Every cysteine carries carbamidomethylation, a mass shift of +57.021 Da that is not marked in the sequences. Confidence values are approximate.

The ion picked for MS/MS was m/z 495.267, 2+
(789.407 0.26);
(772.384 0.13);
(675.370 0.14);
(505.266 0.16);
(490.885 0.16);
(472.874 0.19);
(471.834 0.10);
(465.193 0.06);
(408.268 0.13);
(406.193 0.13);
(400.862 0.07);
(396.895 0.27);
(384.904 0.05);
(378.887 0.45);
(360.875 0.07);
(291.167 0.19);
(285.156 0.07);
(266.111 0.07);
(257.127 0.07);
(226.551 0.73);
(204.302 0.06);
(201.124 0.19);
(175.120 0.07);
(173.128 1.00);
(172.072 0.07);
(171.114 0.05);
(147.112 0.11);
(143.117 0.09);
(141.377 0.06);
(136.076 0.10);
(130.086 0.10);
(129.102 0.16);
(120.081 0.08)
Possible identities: {"SLNGIVDGSK": "very strong"}
PTMs: none
Elemental formula: C41H72N12O16
Share of listed intensity explained: 50%
Bond coverage: 6 of 9
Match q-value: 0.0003
Observed mass: 988.519 Da
Stretches of unproven order: S1-L2, G4-I5, G8-S9
Fragment ions:
- a2+, 173.128
- y8+, 789.407
- b2+, 201.124
- y3+, 291.167
- y1-H2O+, 129.102
- y5+, 505.266
- y7+, 675.370
- y8-NH3+, 772.384
- y4+, 406.193
- y1+, 147.112
- y1-NH3+, 130.086
- int. GI-CO, 143.117
- int. NG, 172.072
- int. LNG, 285.156
- int. GI, 171.114

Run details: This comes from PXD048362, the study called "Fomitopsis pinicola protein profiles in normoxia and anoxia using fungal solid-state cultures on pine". Sample species: Fomitopsis pinicola. Digestion protease: trypsin. The mass spectrometer used for acquisition was Orbitrap Exploris 480.